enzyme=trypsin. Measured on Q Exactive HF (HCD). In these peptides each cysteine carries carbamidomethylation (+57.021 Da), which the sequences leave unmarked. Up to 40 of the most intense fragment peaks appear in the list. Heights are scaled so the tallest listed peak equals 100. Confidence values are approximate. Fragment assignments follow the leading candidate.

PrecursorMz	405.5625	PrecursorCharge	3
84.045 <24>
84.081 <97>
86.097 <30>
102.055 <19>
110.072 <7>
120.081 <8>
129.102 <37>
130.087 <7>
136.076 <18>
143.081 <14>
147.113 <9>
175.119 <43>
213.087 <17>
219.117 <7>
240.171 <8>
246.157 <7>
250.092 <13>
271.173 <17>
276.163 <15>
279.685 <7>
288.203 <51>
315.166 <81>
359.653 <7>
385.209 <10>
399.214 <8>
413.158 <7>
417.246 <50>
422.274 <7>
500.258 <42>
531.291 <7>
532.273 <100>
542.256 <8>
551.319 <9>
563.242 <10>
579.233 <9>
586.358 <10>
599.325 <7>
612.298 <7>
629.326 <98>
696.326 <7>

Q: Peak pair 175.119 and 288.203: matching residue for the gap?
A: The residue matching the gap of 113.084 is leucine or isoleucine (L/I), residue mass 113.084.

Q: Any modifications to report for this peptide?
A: None.

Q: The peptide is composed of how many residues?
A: 10 residues long.

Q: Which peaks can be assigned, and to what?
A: 175.12 [y1+ +R], 288.20 [y2+ +L], 417.25 [y3+ +E], 532.27 [y4+ +D], 629.33 [y5+ +P], 315.17 [y5++], 129.10 [b2++ +KK], 586.36 [b5+ +VET], 612.30 [y5-NH3+], 240.17 [b2-NH3+], 213.09 [int. PD], 84.05 [imm E-H2O], 84.08 [imm K-NH3], 86.10 [imm L/I], 102.06 [imm E]

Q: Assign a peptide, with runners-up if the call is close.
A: KKVETPDELR (prob. 99%)